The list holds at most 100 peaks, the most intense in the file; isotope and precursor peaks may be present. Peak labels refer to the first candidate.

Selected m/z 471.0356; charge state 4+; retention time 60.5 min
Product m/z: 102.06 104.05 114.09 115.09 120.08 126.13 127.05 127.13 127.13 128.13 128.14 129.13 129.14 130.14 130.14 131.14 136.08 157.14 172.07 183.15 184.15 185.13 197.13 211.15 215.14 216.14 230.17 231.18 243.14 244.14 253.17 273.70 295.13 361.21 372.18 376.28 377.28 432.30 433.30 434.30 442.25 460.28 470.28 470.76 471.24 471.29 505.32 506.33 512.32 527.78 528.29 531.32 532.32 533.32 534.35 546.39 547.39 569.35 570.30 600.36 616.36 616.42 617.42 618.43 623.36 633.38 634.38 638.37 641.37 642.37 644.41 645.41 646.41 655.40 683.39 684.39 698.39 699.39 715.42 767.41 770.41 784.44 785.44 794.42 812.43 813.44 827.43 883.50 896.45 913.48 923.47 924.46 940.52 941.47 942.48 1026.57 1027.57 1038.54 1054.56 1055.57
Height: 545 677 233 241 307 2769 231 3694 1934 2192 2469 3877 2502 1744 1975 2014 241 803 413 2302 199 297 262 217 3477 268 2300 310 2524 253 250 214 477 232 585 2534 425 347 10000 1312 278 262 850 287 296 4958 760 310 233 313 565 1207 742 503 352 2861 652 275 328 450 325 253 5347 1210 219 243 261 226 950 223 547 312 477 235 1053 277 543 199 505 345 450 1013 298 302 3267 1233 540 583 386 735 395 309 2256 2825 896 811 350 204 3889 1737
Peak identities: 433.30 -> y2, 617.42 -> y4, 1054.56 -> b9, 129.13 -> reporter ion, 127.13 -> reporter ion, 215.14 -> a2, 546.39 -> y3, 126.13 -> reporter ion, 376.28 -> y1, 243.14 -> b2, 129.14 -> reporter ion, 128.14 -> reporter ion, 183.15 -> PI-CO internal, 230.17 -> tag ion, 940.52 -> b8, 128.13 -> reporter ion, 131.14 -> reporter ion, 130.14 -> reporter ion, 127.13 -> reporter ion, 130.14 -> reporter ion, 1055.57 -> b9 iso1, 434.30 -> y2 iso1, 618.43 -> y4 iso1, 641.37 -> b5, 1026.57 -> a9, 157.14 -> IA-CO internal, 547.39 -> y3 iso1, 372.18 -> b3, 883.50 -> b7, 528.29 -> EEIR internal, 102.06 -> Imm-E, 377.28 -> y1 iso1, 172.07 -> GN internal, 1027.57 -> a9 iso1, 527.78 -> b9++, 231.18 -> tag ion iso1, 185.13 -> IA internal, 442.25 -> b7++, 216.14 -> a2 iso1, 244.14 -> b2 iso1, 512.32 -> EIRL internal, 642.37 -> b5 iso1, 623.36 -> b5-H2O, 211.15 -> PI internal, 273.70 -> y3++, 184.15 -> PI-CO internal iso1
ID: IEEIRLEGNPIALGK[TMT6plex]
P(correct): 0.99
PTMs: a TMT 6/10/11-plex tag on K15
Theoretical neutral mass: 1880.0934 Da
Mass error: +10.6 ppm
Explained intensity: 69%
Residues the ladder does not order: I1-E2, I4-R5, L6-E7, P10-I11

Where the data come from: Experimental condition: organism: Mus musculus; material: skin; treatment: vehicle (propylene glycol, ethanol, water); time: 1 week; fraction: 4. The proteins underwent trypsin digestion. Measured on Q Exactive (HCD).